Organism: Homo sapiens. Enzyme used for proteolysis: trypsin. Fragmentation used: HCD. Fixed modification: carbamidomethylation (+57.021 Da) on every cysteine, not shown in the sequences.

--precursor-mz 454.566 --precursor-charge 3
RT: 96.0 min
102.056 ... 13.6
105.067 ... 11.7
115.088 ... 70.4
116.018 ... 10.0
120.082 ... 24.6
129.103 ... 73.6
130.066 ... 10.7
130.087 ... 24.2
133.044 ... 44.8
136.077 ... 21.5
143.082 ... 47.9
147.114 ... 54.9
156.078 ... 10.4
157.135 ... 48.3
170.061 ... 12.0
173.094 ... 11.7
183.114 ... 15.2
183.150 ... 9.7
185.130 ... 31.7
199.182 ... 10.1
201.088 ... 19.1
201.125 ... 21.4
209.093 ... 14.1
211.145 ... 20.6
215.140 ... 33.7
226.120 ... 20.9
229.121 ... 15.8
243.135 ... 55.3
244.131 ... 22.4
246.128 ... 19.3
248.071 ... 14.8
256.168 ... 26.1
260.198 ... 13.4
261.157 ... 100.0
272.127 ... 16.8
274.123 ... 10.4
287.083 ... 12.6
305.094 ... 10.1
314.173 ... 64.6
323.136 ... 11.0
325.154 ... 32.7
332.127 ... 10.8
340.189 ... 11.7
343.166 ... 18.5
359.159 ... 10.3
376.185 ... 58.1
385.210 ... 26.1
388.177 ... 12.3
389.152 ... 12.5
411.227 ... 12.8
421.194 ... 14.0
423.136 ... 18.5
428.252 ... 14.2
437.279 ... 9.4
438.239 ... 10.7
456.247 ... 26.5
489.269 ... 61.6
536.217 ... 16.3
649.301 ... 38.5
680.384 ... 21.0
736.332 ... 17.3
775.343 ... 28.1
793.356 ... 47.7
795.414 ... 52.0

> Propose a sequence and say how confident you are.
{"AALEALGSCLN(+0.98)NK": "probable, 95%"}

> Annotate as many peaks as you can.
ion	m/z
y1	147.11
y2	261.16
y3	376.19
y4	489.27
y5	649.30
y5^2	325.15
y6	736.33
y7	793.36
b2	143.08
b3	256.17
b4	385.21
b5	456.25
y1-18	129.10
y1-17	130.09
y2-17	244.13
y3-17	359.16
y7-18	775.34
y7-18^2	388.18
b5-18	438.24
a2	115.09
a5	428.25
internal-AL-28	157.14
internal-EA-28	173.09
internal-AL	185.13
internal-EA	201.09
internal-LN(+0.98)-28	201.13
internal-LE-28	215.14
internal-LN(+0.98)	229.12
internal-LE	243.14
internal-CL-28	246.13
internal-SC	248.07
internal-CL	274.12
internal-GSC-18	287.08
internal-GSC	305.09
internal-ALE	314.17
internal-LN(+0.98)N	343.17
internal-CLN(+0.98)	389.15
Imm-E	102.06
Imm-C(cam)	133.04

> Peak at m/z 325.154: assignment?
mz=325.154; ion=y5^2; description=the last 5 residues (CLNNK), charge 2+

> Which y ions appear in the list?
y1, y2, y3, y4, y5, y6 and y7.

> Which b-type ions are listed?
b2, b3, b4 and b5.